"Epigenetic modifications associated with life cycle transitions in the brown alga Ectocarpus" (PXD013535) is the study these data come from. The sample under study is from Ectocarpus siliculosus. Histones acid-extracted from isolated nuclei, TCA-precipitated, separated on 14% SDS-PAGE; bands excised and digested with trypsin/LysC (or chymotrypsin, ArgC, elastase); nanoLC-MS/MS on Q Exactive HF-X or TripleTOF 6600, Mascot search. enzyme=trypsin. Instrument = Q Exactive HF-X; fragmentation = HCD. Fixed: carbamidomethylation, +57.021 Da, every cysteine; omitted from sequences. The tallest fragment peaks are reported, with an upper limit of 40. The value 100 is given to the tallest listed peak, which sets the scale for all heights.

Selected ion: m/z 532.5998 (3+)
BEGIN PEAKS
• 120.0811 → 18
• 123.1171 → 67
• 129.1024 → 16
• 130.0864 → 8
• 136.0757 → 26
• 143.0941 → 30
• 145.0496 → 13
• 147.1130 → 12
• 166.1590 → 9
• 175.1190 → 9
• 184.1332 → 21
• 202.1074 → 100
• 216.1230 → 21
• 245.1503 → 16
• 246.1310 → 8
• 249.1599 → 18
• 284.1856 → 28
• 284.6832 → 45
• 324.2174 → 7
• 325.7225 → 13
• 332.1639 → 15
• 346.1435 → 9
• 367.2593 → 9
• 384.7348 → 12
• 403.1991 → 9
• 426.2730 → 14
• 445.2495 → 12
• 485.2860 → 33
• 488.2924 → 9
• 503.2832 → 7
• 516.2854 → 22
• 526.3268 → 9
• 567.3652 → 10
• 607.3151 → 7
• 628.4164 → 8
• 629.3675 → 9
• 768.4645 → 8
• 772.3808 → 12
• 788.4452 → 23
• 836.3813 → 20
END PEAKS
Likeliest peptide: LAM[Oxidation]LAIMGEM[Oxidation]VQEK (0.90)
Modifications: oxidation on M3 and oxidation on M10; Monoisotopic mass: 1594.7769 Da; Bonds covered: 7 of 13; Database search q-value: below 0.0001; Protein match: Light harvesting complex protein (LHCP29, D7FPU8); Position in protein: 178-191; Taxon: Ectocarpus siliculosus; Precursor neutral mass: 1594.778 Da
Identified fragments: 516.2854 is b5+, 836.3813 is y7+, 129.1024 is y1-H2O+, 332.1639 is b3+, 445.2495 is b4+, 772.3808 is y7-CH4SO+, 147.1130 is y1+, 488.2924 is a5+, 629.3675 is b6+, 130.0864 is y1-NH3+, 503.2832 is y4+